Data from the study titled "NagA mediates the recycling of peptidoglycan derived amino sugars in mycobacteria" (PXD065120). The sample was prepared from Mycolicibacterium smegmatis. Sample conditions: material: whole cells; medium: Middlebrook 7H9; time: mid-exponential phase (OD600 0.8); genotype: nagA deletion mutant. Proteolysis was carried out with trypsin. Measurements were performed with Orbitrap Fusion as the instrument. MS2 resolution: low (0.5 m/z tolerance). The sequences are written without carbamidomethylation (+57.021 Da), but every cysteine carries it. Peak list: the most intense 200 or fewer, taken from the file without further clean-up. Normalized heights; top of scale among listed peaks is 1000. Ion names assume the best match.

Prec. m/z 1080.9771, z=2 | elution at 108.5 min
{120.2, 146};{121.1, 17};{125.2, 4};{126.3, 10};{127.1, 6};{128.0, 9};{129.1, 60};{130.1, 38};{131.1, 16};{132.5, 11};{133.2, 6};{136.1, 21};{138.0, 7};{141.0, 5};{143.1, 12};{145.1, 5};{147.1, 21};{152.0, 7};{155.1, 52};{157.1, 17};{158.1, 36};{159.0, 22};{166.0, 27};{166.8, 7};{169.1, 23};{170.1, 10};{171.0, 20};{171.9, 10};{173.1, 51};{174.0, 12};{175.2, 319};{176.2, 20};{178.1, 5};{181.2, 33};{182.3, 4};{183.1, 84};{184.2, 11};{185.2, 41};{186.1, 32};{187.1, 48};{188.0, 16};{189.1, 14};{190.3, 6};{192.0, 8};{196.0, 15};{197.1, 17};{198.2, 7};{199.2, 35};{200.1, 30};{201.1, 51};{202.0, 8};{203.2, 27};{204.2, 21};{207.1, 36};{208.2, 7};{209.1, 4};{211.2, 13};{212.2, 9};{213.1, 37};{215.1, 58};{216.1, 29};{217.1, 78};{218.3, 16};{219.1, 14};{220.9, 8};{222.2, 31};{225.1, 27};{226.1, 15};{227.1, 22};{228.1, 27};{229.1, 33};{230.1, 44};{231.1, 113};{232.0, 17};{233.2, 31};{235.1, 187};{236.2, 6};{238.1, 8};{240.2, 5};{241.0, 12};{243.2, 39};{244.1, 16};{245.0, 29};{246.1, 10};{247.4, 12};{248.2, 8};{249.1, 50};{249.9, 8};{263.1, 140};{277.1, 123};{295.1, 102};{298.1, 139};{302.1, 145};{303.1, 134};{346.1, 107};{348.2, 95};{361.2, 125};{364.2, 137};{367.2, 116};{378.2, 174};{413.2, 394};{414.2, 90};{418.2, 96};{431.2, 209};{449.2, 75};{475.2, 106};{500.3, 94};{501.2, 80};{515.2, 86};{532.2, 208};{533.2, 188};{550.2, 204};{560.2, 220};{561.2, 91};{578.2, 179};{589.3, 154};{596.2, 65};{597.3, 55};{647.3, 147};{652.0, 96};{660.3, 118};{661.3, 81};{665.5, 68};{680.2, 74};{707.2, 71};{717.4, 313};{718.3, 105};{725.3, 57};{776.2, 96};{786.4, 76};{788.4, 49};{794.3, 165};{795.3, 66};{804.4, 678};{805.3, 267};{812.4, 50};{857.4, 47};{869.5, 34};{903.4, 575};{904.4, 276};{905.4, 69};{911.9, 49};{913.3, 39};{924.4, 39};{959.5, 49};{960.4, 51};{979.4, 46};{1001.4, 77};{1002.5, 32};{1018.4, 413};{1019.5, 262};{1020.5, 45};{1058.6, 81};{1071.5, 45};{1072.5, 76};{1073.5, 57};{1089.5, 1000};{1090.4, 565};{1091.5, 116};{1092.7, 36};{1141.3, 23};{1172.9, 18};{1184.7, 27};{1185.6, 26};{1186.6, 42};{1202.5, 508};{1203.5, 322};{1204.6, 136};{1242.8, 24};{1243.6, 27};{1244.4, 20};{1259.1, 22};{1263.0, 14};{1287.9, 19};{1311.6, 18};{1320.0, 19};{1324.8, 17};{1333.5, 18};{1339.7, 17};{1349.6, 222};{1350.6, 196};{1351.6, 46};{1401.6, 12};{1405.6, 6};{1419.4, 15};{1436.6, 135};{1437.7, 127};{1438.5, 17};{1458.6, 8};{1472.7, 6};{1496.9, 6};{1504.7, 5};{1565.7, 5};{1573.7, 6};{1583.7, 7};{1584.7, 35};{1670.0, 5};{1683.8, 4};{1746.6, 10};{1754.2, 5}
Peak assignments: 175.2 y1+, 361.2 y3+, 475.2 y4+, 589.3 y5+, 660.3 y6+, 717.4 y7+, 804.4 y8+, 903.4 y9+, 1018.4 y10+, 1089.5 y11+, 1202.5 y12+, 1349.6 y13+, 1436.6 y14+, 201.1 b2+, 431.2 b4+, 578.2 b5+, 725.3 b6+, 812.4 b7+, 959.5 b8+, 158.1 y1-NH3+, 786.4 y8-H2O+, 1001.4 y10-NH3+, 1071.5 y11-H2O+, 1184.7 y12-H2O+, 183.1 b2-H2O+, 298.1 b3-H2O+, 413.2 b4-H2O+, 560.2 b5-H2O+, 707.2 b6-H2O+, 794.3 b7-H2O+, 173.1 a2+, 550.2 a5+, 120.2 imm F, 414.2 b4-H2O+ isotope, 561.2 b5-H2O+ isotope, 718.3 y7+ isotope, 805.3 y8+ isotope, 904.4 y9+ isotope, 1002.5 y10-NH3+ isotope, 1019.5 y10+ isotope, 1090.4 y11+ isotope, 1203.5 y12+ isotope, 1350.6 y13+ isotope, 1437.7 y14+ isotope
Call: EADDFFSFIADVSGANNGER [firm, 99%]
Formula: C93H133N25O35
Calculated monoisotopic mass: 2159.9396 Da
Share of listed intensity explained: 60%
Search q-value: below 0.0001
Precursor neutral mass: 2159.940 Da
Order taken from the database: E1-A2, G18-E19